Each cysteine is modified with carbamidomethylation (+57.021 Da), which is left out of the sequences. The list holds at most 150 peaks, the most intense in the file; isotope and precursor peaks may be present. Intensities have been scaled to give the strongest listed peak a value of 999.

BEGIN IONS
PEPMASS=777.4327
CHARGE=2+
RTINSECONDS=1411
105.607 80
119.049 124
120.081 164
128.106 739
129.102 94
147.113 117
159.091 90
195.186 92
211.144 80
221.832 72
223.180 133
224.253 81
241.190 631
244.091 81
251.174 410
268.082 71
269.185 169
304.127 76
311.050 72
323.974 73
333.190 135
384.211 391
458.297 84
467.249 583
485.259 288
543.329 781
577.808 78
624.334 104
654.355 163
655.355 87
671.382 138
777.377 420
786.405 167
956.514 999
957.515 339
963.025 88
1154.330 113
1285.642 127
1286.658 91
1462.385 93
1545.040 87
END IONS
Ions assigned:
128.106  a1
129.102  y1-H2O
147.113  y1
159.091  Imm-W
211.144  int. PL
241.190  a2
244.091  int. DQ
251.174  b2-H2O
269.185  b2
333.190  y2
384.211  b3
467.249  b4-H2O
485.259  b4
543.329  y4
654.355  y5-NH3
655.355  y5-NH3 M+1
671.382  y5
786.405  y6
956.514  y8
957.515  y8 M+1
Best match: [+42.0106]-LLDTIGIDQPLWK
Certainty: highly likely
Elemental formula: C73H116N16O21; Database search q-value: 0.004; Source protein: Multifunctional protein pyr1-3 (pyr1-3, P20054); Protein positions: 1071-1083; Organism: Dictyostelium discoideum; Neutral mass: 1552.851 Da; Stretches of unproven order: L1-L2, G6-I7, P10-L11

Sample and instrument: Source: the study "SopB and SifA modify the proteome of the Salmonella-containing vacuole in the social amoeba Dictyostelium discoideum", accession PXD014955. Species in the dataset: Dictyostelium discoideum and Salmonella enterica subsp. enterica serovar Typhimurium str. 14028S. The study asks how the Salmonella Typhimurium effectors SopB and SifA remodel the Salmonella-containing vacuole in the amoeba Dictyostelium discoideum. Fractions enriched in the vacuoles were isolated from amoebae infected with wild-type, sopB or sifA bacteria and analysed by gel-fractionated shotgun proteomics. Recorded for this sample: fraction: gel slice 2. The protease used was trypsin. Tandem mass spectra were obtained on Q Exactive by means of HCD fragmentation.